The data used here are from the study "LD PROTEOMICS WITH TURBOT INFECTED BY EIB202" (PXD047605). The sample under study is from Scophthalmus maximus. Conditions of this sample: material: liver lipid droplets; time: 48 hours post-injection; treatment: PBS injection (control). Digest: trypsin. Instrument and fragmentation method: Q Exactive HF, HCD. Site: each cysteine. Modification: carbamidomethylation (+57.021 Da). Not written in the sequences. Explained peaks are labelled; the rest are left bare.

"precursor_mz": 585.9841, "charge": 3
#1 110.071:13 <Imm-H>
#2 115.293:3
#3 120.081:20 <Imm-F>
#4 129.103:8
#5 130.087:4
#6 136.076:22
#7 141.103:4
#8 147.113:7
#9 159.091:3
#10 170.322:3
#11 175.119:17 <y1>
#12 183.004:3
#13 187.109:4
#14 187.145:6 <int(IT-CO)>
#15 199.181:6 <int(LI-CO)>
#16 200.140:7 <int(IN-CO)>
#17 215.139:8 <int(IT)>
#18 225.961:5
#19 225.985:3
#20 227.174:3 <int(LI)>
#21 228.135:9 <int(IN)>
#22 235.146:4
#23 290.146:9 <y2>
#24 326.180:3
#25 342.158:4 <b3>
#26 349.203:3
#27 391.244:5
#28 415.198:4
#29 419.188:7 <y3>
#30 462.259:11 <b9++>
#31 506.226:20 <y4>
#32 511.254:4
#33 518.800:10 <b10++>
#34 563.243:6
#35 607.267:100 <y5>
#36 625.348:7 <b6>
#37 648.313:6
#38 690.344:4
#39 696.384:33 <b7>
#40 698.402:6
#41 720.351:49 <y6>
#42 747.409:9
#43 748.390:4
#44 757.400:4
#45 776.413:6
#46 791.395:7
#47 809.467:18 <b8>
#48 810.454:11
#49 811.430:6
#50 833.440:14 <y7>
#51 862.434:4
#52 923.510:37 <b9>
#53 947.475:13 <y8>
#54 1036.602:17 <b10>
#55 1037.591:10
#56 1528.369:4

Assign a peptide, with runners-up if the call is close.
FGHLGLAINLITSEDR
Est. probability: 99%

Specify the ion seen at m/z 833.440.
For m/z 833.440, the assignment is y7: the last 7 residues (LITSEDR), charge 1+.

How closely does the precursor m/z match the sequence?
The calculated m/z comes out at 585.9845, for an error of -0.6 ppm.

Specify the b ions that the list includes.
b3, b6, b7, b8, b9 and b10.

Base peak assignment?
Peak at m/z 607.267, assigned y5: the last 5 residues (TSEDR), charge 1+.